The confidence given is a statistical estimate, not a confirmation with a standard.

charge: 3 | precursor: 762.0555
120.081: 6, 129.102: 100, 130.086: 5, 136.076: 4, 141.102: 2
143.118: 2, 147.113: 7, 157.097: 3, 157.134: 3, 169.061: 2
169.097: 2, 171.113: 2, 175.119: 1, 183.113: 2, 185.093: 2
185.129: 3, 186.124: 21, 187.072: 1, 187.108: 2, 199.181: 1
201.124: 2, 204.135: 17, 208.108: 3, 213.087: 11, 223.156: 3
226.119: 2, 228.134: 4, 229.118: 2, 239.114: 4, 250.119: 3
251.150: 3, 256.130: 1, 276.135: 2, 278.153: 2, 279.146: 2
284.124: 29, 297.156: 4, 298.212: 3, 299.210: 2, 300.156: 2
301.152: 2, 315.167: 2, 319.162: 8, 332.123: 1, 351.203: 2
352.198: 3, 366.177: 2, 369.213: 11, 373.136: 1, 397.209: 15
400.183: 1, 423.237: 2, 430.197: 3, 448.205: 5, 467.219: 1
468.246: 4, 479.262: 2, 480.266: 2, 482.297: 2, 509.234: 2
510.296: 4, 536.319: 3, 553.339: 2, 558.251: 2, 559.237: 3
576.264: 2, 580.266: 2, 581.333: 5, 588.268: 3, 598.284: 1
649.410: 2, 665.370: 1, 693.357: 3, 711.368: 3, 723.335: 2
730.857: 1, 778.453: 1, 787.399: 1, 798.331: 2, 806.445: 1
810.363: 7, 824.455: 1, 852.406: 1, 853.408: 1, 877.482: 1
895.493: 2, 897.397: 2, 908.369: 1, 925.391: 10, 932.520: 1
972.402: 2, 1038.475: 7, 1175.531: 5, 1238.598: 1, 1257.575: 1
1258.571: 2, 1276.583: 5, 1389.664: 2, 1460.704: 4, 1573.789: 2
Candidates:
- EGKPDAIIALTHIDSFQEDGK (confidence 0.99)
Mods: none
Error: +2.8 ppm
Bonds covered: 17 of 20
Protein: 5'-nucleotidase family protein (TDE_2257, Q73KG1)
Protein positions: 227-247
Identified fragments: y1-H2O = 129.102, internal-PDA = 284.124, y2-H2O = 186.124, y2 = 204.135, internal-PDAI = 397.209, y8 = 925.391, y3 = 319.162, y1 = 147.113, y7 = 810.363, y9 = 1038.475, imm(F) = 120.081, internal-PDAIIA = 581.333, y10 = 1175.531, y1-NH3 = 130.086, y4 = 448.205, y11 = 1276.583, b3-H2O = 297.156, internal-PDAII = 510.296, y13 = 1460.704, y4-H2O = 430.197, internal-LTH = 352.198, y10++ = 588.268, y5-NH3 = 559.237, internal-AII = 298.212, b7-H2O = 693.357, b7 = 711.368, y5 = 576.264, y6 = 723.335, internal-DAI = 300.156, y12 = 1389.664, internal-ALTH = 423.237, y14 = 1573.789, y3-H2O = 301.152, b5-H2O = 509.234, internal-HID = 366.177, b3 = 315.167, y2-NH3 = 187.108, y11-H2O = 1258.571, y5-H2O = 558.251, b2-H2O = 169.061, b9 = 895.493, internal-QED = 373.136, b2 = 187.072, b8-H2O = 806.445, b9-H2O = 877.482, y14++ = 787.399, b6 = 598.284, b8 = 824.455, y13++ = 730.857, y8-NH3 = 908.369

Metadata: This sample is of Treponema denticola ATCC 35405 origin. Recorded for this sample: strain: ATCC 35405. Enzyme: trypsin. The mass spectrometer used was Q Exactive, with HCD as the fragmentation method.